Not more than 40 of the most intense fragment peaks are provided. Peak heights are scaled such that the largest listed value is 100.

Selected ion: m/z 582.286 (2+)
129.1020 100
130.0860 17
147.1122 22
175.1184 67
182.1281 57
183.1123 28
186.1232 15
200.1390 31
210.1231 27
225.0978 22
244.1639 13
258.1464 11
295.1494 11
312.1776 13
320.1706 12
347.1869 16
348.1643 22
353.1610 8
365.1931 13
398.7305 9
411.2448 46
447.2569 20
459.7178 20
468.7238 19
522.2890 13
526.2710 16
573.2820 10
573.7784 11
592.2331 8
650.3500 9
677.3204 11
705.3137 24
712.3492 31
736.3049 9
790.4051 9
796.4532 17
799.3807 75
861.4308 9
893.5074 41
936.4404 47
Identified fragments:
m/z 799.3807: y6+
m/z 175.1184: y1+
m/z 936.4404: y7+
m/z 411.2448: y3+
m/z 712.3492: y5+
m/z 200.1390: a2+
m/z 210.1231: b2-H2O+
m/z 348.1643: b3-NH3+
m/z 225.0978: internal HS
m/z 459.7178: y7-H2O++
m/z 468.7238: y7++
m/z 526.2710: y4+
m/z 365.1931: b3+
m/z 312.1776: y2+
m/z 295.1494: y2-NH3+
m/z 573.7784: prec-NH3++
m/z 573.2820: prec-H2O++
m/z 736.3049: b6-NH3+
Best candidate: QVHSWDVHR
Confidence: very high, 99%
Modifications: none
Backbone bonds with an ion: 7 of 8
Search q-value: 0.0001
Organism: Mus musculus
Precursor neutral mass: 1162.557 Da
Order not shown by the fragments: Q1-V2

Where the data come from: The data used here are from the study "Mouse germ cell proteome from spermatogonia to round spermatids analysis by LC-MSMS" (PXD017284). The sample originates from Mus musculus. Conditions of this sample: material: male germ cells; fraction: fraction 2. Peptides were produced with trypsin as the protease. Instrument: Q Exactive HF, HCD.